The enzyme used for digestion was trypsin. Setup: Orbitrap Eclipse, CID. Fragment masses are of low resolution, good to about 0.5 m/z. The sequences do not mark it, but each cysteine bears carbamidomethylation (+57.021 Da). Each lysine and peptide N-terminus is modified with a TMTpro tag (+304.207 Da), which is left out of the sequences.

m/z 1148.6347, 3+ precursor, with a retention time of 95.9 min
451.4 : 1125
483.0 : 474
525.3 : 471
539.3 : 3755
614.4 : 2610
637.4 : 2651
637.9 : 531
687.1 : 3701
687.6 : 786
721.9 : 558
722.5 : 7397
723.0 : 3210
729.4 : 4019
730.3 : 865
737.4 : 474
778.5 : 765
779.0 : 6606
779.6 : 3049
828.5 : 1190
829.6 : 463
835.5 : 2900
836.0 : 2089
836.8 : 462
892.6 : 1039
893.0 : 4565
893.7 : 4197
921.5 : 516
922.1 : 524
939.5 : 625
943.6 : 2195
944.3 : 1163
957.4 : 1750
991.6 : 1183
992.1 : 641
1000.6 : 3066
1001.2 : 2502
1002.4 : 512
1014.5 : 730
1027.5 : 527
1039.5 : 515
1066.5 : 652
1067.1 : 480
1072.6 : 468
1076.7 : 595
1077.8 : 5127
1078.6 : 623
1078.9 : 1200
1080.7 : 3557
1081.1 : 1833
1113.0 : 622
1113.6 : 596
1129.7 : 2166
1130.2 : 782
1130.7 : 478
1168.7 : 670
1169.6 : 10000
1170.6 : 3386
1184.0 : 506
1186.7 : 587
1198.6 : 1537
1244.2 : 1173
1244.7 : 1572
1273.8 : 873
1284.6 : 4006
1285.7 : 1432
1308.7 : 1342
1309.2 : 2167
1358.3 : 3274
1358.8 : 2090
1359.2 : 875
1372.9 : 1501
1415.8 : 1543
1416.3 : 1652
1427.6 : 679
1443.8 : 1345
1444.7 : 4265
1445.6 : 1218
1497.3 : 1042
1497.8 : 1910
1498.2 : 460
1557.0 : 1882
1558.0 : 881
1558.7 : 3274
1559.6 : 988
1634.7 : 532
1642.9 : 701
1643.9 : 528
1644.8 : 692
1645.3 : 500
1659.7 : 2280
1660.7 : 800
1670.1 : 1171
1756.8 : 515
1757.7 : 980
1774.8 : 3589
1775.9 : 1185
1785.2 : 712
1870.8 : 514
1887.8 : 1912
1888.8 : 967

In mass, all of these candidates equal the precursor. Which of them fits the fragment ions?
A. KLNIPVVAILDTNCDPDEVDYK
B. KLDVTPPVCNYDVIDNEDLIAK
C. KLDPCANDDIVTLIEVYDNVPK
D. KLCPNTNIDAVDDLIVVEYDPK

The answer is KLNIPVVAILDTNCDPDEVDYK, option A. Match counts for b and y ions: 43 for A, 6 for B, 6 for C and 5 for D.

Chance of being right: 0.99
Fragment assignments:
m/z 451.4: y1
m/z 483.0: b3++
m/z 539.3: b4++
m/z 614.4: y2
m/z 637.4: b6++
m/z 687.1: b7++
m/z 722.5: b8++
m/z 729.4: y3
m/z 730.3: y3 isotope
m/z 737.4: b1
m/z 779.0: b9++
m/z 828.5: y4
m/z 829.6: y4 isotope
m/z 835.5: b10++
m/z 893.0: b11++
m/z 939.5: y5-H2O
m/z 943.6: b12++
m/z 957.4: y5
m/z 1000.6: b13++
m/z 1027.5: y15-H2O++
m/z 1072.6: y6
m/z 1077.8: b4
m/z 1080.7: b14++
m/z 1169.6: y7
m/z 1170.6: y7 isotope
m/z 1184.0: y18++
m/z 1186.7: b16++
m/z 1244.2: b17++
m/z 1273.8: b6
m/z 1284.6: y8
m/z 1285.7: y8 isotope
m/z 1309.2: b18++
m/z 1358.3: b19++
m/z 1372.9: b7
m/z 1415.8: b20++
m/z 1427.6: y9-NH3
m/z 1443.8: b8
m/z 1444.7: y9
m/z 1445.6: y9 isotope
m/z 1497.8: b21++
m/z 1557.0: b9
m/z 1558.0: b9 isotope
m/z 1558.7: y10
m/z 1559.6: y10 isotope
m/z 1659.7: y11
m/z 1660.7: y11 isotope
m/z 1670.1: b10
m/z 1756.8: y12-H2O
m/z 1757.7: y12-NH3
m/z 1774.8: y12
m/z 1775.9: y12 isotope
m/z 1785.2: b11
m/z 1887.8: y13
m/z 1888.8: y13 isotope